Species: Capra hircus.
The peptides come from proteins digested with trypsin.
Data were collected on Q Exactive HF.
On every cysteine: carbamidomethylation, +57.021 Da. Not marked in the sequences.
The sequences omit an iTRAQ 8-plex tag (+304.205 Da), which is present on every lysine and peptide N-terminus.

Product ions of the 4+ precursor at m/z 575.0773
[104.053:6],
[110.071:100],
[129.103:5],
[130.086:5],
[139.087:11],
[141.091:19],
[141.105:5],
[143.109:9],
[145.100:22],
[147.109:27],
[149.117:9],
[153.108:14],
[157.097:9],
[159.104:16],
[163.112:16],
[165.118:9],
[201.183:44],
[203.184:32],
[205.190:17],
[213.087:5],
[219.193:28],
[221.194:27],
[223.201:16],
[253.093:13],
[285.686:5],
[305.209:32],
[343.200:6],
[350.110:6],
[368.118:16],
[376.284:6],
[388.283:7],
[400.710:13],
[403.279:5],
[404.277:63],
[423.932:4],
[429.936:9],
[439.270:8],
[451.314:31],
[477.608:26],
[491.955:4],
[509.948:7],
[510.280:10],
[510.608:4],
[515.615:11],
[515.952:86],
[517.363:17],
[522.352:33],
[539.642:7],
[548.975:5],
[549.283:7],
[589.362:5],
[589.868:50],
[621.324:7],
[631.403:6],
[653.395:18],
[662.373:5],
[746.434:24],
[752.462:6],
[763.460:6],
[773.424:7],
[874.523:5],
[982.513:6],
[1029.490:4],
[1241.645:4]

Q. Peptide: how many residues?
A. A total of 12 residues.

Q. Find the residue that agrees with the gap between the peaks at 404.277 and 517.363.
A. The gap equals 113.086 and corresponds to leucine or isoleucine (L/I), which has a residue mass of 113.084.

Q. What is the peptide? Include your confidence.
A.
  VINDKHDDVMAK, 0.99

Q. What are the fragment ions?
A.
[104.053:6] imm M,
[110.071:100] imm H,
[129.103:5] ?,
[130.086:5] ?,
[139.087:11] ?,
[141.091:19] ?,
[141.105:5] ?,
[143.109:9] ?,
[145.100:22] ?,
[147.109:27] ?,
[149.117:9] ?,
[153.108:14] ?,
[157.097:9] ?,
[159.104:16] ?,
[163.112:16] ?,
[165.118:9] ?,
[201.183:44] ?,
[203.184:32] ?,
[205.190:17] ?,
[213.087:5] ?,
[219.193:28] ?,
[221.194:27] ?,
[223.201:16] ?,
[253.093:13] int HD,
[285.686:5] ?,
[305.209:32] intact tag,
[343.200:6] ?,
[350.110:6] ?,
[368.118:16] int HDD,
[376.284:6] a1,
[388.283:7] ?,
[400.710:13] ?,
[403.279:5] ?,
[404.277:63] b1,
[423.932:4] ?,
[429.936:9] ?,
[439.270:8] b6+++,
[451.314:31] y1,
[477.608:26] b7+++,
[491.955:4] ?,
[509.948:7] ?,
[510.280:10] ?,
[510.608:4] ?,
[515.615:11] ?,
[515.952:86] b8+++,
[517.363:17] b2,
[522.352:33] y2,
[539.642:7] ?,
[548.975:5] b9+++,
[549.283:7] ?,
[589.362:5] ?,
[589.868:50] b5++,
[621.324:7] ?,
[631.403:6] b3,
[653.395:18] y3,
[662.373:5] int NDK,
[746.434:24] b4,
[752.462:6] y4,
[763.460:6] ?,
[773.424:7] b8++,
[874.523:5] ?,
[982.513:6] y6,
[1029.490:4] ?,
[1241.645:4] ?

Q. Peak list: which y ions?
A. y1, y2, y3, y4 and y6.

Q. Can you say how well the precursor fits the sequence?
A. The calculated m/z equals 575.0817; accordingly, the error equals -7.7 ppm.